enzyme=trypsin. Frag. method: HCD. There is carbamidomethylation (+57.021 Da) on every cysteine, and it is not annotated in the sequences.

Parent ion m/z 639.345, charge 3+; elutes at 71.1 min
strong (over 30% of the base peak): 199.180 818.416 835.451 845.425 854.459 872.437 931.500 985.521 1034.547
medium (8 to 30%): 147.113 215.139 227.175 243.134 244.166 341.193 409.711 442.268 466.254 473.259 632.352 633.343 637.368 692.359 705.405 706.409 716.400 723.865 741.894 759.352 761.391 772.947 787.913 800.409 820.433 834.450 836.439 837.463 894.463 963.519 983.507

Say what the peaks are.
y1 at 147.113; a2 at 199.180; internal-EL-CO at 215.139; b2 at 227.175; internal-EL at 243.134; y3 at 341.193; y7(2+) at 409.711; y8(2+) at 466.254; y5 at 632.352; parent-H2O(3+) at 633.343; y13(2+) at 723.865; y6 at 761.391; y14(2+) at 787.913; y7-H2O at 800.409; y7 at 818.416; y15(2+) at 845.425; b8 at 872.437; y8 at 931.500; b9 at 985.521

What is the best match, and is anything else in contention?
#1 LLDKDTGELLGEYKGHK	confident, 99%

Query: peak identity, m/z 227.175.
m/z 227.175 = b2; the first 2 residues (LL), charge 1+.

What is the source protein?
WD repeat domain-containing protein 83 (WDR83, Q9BRX9), residues 217 to 233.

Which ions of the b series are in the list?
b2, b8 and b9.

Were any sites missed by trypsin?
2 missed, following K4 and K14.